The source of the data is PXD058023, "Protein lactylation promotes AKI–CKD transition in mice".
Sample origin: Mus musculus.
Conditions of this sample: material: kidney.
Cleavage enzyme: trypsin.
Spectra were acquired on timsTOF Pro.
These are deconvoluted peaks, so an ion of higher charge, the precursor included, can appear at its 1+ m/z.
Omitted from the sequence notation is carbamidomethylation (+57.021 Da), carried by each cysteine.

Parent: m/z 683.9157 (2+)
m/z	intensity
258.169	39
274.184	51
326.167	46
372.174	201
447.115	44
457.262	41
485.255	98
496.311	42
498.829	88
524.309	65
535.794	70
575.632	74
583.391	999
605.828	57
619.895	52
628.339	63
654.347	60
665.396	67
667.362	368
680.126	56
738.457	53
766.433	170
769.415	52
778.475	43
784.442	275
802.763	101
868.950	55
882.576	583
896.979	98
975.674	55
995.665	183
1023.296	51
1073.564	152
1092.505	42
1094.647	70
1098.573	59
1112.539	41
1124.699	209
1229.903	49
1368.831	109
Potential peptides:
  ELELK(lac)VPLVVR (probable, 90%)
Modified residues: lactylation on K5; Precursor error: -4.6 ppm; Intensity explained: 63%; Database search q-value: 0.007; Species: Mus musculus; Neutral mass: 1365.817 Da; Residues the ladder does not order: E1-L2, K5-V6, P7-V9, V10-R11
Marked peaks:
ion	m/z
y2	274.184
y5	583.391
y7	882.576
y8	995.665
y9	1124.699
b3	372.174
b4	485.255
b6	784.442
b5-H2O	667.362
b6-H2O	766.433
a4	457.262